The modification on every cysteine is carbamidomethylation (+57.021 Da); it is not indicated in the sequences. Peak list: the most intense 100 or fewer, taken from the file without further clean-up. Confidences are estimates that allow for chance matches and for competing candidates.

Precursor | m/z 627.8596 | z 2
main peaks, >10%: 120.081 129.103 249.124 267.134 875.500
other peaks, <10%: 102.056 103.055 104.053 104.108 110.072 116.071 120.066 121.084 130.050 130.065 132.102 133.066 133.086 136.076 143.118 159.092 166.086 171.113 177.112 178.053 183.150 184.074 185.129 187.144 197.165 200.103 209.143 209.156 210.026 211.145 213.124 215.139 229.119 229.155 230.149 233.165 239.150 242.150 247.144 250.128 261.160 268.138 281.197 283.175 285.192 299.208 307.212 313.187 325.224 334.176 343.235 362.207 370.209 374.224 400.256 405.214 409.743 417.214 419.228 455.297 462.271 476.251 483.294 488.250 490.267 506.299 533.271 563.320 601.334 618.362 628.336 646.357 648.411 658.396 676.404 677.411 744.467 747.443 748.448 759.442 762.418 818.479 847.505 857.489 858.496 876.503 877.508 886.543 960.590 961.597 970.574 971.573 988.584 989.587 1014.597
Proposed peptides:
- KTIYGLAAGIFT 99%
Chemical formula: C60H95N13O16
Monoisotopic mass: 1253.7020 Da
Intensity explained: 75%
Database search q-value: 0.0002
Neutral mass: 1253.705 Da
Stretches of unproven order: K1-T2
Assigned peaks:
120.066	y1
267.134	y2
230.149	b2
343.235	b3
506.299	b4
563.320	b5
676.404	b6
747.443	b7
374.224	b7^2
818.479	b8
409.743	b8^2
875.500	b9
988.584	b10
102.056	y1-18
249.124	y2-18
362.207	y3-18
419.228	y4-18
490.267	y5-18
213.124	b2-17
325.224	b3-18
658.396	b6-18
857.489	b9-18
970.574	b10-18
648.411	a6
847.505	a9
960.590	a10
143.118	int(GL-28)
171.113	int(GL)
185.129	int(LA)
187.144	int(TI-28)
200.103	int(AAG)
215.139	int(TI)
233.165	int(IF-28)
242.150	int(GLA)
261.160	int(IF)
313.187	int(GLAA)
334.176	int(IYG)
405.214	int(YGLA)
120.081	immonium F
136.076	immonium Y
121.084	immonium F iso1
250.128	y2-18 iso1
268.138	y2 iso1
677.411	b6 iso1
748.448	b7 iso1
858.496	b9-18 iso1
876.503	b9 iso1
877.508	b9 iso2
961.597	a10 iso1
971.573	b10-18 iso1
989.587	b10 iso1

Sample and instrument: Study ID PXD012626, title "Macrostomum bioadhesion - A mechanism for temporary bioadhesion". Taxonomy: Macrostomum lignano. Recorded for this sample: strain: DV1; material: tail tissue; extract: deglycosylated. The peptides result from digestion with Lys-N. Tandem mass spectra were obtained on Q Exactive by means of HCD fragmentation.